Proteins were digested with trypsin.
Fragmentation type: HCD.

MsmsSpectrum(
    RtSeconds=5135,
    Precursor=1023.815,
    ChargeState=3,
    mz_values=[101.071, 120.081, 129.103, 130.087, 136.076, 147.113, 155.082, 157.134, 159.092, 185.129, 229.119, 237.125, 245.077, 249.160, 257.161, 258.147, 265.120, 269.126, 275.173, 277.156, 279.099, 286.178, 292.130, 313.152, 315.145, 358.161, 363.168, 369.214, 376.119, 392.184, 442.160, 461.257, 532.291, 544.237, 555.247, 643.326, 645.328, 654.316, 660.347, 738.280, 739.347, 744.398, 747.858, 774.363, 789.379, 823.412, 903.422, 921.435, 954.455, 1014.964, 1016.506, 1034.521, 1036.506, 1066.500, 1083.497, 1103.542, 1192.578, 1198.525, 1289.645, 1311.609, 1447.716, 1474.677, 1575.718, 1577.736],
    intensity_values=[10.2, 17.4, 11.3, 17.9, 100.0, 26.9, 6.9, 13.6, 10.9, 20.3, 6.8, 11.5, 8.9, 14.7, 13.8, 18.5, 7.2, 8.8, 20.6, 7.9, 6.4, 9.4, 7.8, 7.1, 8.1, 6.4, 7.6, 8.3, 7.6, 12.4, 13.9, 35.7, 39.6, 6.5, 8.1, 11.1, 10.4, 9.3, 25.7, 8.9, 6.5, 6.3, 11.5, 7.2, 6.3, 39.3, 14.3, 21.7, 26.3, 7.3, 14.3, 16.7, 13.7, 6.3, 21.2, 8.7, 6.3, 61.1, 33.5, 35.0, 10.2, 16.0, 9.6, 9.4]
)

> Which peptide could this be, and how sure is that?
LATTGTDNFLSTSNATYIDEMYQAWQK, probability 0.99

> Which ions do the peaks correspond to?
101.071 is Imm-Q, 120.081 is Imm-F, 129.103 is y1-H2O, 130.087 is y1-NH3, 136.076 is Imm-Y, 147.113 is y1, 157.134 is a2, 159.092 is Imm-W, 185.129 is b2, 229.119 is ID internal, 237.125 is TY-CO internal, 245.077 is DE internal, 249.160 is YI-CO internal, 257.161 is y2-H2O, 258.147 is y2-NH3, 265.120 is TY internal, 275.173 is y2, 277.156 is YI internal, 286.178 is b3, 292.130 is YQ internal, 315.145 is WQ internal, 358.161 is IDE internal, 363.168 is YQA internal, 369.214 is b4-H2O, 376.119 is DEM internal, 392.184 is YID internal, 461.257 is y3, 532.291 is y4, 643.326 is y5-NH3, 660.347 is y5, 774.363 is b8, 823.412 is y6, 903.422 is b9-H2O, 921.435 is b9, 954.455 is y7, 1016.506 is b10-H2O, 1034.521 is b10, 1066.500 is y18-NH3^2, 1083.497 is y8, 1103.542 is b11-H2O, 1198.525 is y9, 1311.609 is y10, 1474.677 is y11, 1575.718 is y12

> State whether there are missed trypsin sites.
Missed sites: 0.